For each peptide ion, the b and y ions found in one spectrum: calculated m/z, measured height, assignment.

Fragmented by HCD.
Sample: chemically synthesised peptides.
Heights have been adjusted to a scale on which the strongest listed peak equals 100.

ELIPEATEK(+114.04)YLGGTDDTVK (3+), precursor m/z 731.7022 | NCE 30
> 147.113 ... 8 (y1)
> 243.134 ... 94 (b2)
> 246.181 ... 4 (y2)
> 347.229 ... 8 (y3)
> 356.218 ... 9 (b3)
> 462.256 ... 8 (y4)
> 534.764 ... 1 (y10(2+))
> 577.283 ... 4 (y5)
> 655.833 ... 3 (y11(2+))
> 678.330 ... 5 (y6)
> 735.352 ... 18 (y7)
> 770.878 ... 3 (y13(2+))
> 792.373 ... 86 (y8)
> 806.397 ... 9 (y14(2+))
> 870.918 ... 3 (y15(2+))
> 905.457 ... 35 (y9)
> 919.444 ... 100 (y16(2+))
> 975.986 ... 7 (y17(2+))
> 1068.521 ... 23 (y10)
> 1310.659 ... 6 (y11)
> 1439.701 ... 3 (y12)
> 1540.749 ... 3 (y13)
> 1611.786 ... 3 (y14)

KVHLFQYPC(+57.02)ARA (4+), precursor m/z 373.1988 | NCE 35
> 228.171 ... 1 (b2)
> 239.660 ... 2 (b4(2+))
> 246.156 ... 33 (y2)
> 287.642 ... 18 (y5(2+))
> 313.195 ... 15 (b5(2+))
> 317.193 ... 77 (y3)
> 365.230 ... 14 (b3)
> 377.224 ... 15 (b6(2+))
> 458.756 ... 2 (b7(2+))
> 477.224 ... 100 (y4)
> 478.314 ... 15 (b4)
> 574.277 ... 53 (y5)
> 625.382 ... 9 (b5)
> 753.441 ... 10 (b6)
> 916.504 ... 2 (b7)

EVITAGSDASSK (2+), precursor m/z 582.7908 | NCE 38
> 147.113 ... 47 (y1)
> 229.118 ... 86 (b2)
> 234.145 ... 28 (y2)
> 321.177 ... 49 (y3)
> 342.202 ... 5 (b3)
> 392.214 ... 50 (y4)
> 507.241 ... 22 (y5)
> 594.273 ... 23 (y6)
> 651.294 ... 100 (y7)
> 722.332 ... 82 (y8)
> 823.379 ... 97 (y9)
> 936.463 ... 30 (y10)

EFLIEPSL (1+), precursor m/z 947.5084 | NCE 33
> 132.102 ... 3 (y1)
> 219.134 ... 37 (y2)
> 277.118 ... 100 (b2)
> 316.187 ... 73 (y3)
> 390.202 ... 75 (b3)
> 445.229 ... 5 (y4)
> 503.286 ... 8 (b4)
> 632.329 ... 1 (b5)

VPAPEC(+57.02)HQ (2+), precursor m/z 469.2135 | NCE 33
> 147.076 ... 10 (y1)
> 197.128 ... 21 (b2)
> 268.166 ... 6 (b3)
> 284.135 ... 15 (y2)
> 335.634 ... 42 (y5(2+))
> 371.153 ... 6 (y6(2+))
> 419.679 ... 28 (y7(2+))
> 444.166 ... 16 (y3)
> 573.209 ... 5 (y4)
> 670.261 ... 100 (y5)
> 741.298 ... 35 (y6)
> 838.351 ... 15 (y7)

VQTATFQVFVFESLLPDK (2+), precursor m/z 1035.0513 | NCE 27
> 147.113 ... 5 (y1)
> 228.134 ... 48 (b2)
> 329.182 ... 19 (b3)
> 359.193 ... 100 (y3)
> 400.219 ... 5 (b4)
> 472.277 ... 18 (y4)
> 501.267 ... 5 (b5)
> 648.335 ... 14 (b6)
> 672.393 ... 13 (y6)
> 776.394 ... 5 (b7)
> 801.435 ... 6 (y7)
> 875.462 ... 12 (b8)
> 921.488 ... 6 (y16(2+))
> 948.504 ... 27 (y8)
> 1047.572 ... 16 (y9)
> 1121.599 ... 5 (b10)
> 1194.641 ... 49 (y10)
> 1293.709 ... 24 (y11)
> 1421.767 ... 23 (y12)
> 1568.836 ... 15 (y13)
> 1669.884 ... 6 (y14)

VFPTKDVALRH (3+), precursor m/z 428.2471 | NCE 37
> 156.077 ... 42 (y1)
> 247.144 ... 16 (b2)
> 248.653 ... 3 (y4(2+))
> 298.187 ... 2 (y5(2+))
> 312.178 ... 14 (y2)
> 419.748 ... 28 (y7(2+))
> 425.262 ... 28 (y3)
> 470.272 ... 22 (y8(2+))
> 496.299 ... 60 (y4)
> 518.799 ... 27 (y9(2+))
> 573.340 ... 46 (b5)
> 592.333 ... 3 (y10(2+))
> 595.367 ... 67 (y5)
> 710.394 ... 100 (y6)
> 838.489 ... 39 (y7)
> 939.537 ... 35 (y8)
> 1036.590 ... 1 (y9)

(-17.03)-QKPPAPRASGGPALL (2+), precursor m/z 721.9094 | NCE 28
> 132.102 ... 1 (y1)
> 240.134 ... 9 (b2)
> 245.186 ... 13 (y2)
> 337.187 ... 8 (b3)
> 413.276 ... 4 (y4)
> 434.240 ... 1 (b4)
> 505.277 ... 13 (b5)
> 515.775 ... 4 (b11(2+))
> 553.819 ... 2 (y12(2+))
> 564.301 ... 8 (b12(2+))
> 599.820 ... 90 (b13(2+))
> 602.346 ... 100 (y13(2+))
> 656.362 ... 76 (b14(2+))
> 829.468 ... 1 (b8)
> 916.500 ... 1 (b9)
> 938.542 ... 9 (y10)
> 973.521 ... 2 (b10)
> 1009.579 ... 1 (y11)
> 1030.543 ... 6 (b11)
> 1106.632 ... 7 (y12)
> 1198.633 ... 15 (b13)
> 1203.684 ... 4 (y13)
> 1311.717 ... 2 (b14)